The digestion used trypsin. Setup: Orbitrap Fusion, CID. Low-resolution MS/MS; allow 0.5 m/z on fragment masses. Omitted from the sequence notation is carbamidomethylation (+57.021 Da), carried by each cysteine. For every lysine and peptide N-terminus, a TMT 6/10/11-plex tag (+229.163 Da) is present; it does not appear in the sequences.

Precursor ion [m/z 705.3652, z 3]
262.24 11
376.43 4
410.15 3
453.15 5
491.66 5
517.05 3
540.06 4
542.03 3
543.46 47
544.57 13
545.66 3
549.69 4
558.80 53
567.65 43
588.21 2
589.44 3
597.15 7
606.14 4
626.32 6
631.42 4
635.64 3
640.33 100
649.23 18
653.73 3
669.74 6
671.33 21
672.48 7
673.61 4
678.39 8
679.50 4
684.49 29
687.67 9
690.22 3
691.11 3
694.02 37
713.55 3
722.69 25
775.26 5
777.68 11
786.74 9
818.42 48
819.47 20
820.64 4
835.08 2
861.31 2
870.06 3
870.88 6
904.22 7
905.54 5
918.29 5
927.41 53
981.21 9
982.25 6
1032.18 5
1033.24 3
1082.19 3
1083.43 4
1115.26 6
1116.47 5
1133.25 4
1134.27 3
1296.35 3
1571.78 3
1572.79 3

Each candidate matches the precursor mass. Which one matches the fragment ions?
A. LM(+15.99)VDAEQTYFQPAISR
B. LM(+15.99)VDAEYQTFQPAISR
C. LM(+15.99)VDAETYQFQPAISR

Choice A (LM(+15.99)VDAEQTYFQPAISR). Matched b and y ions by option: 17 for A, 11 for B and 11 for C.

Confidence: 99%
Peak assignments: 262.24 is y2, 543.46 is y5, 671.33 is y6, 818.42 is y7, 981.21 is y8, 542.03 is y9^2, 589.44 is b3, 775.26 is b5, 567.65 is b8^2, 649.23 is b9^2, 722.69 is b10^2, 1571.78 is b11, 786.74 is b11^2, 835.08 is b12^2, 927.41 is b14^2, 777.68 is b11-18^2, 544.57 is y5 isotope, 672.48 is y6 isotope, 819.47 is y7 isotope, 982.25 is y8 isotope, 1572.79 is b11 isotope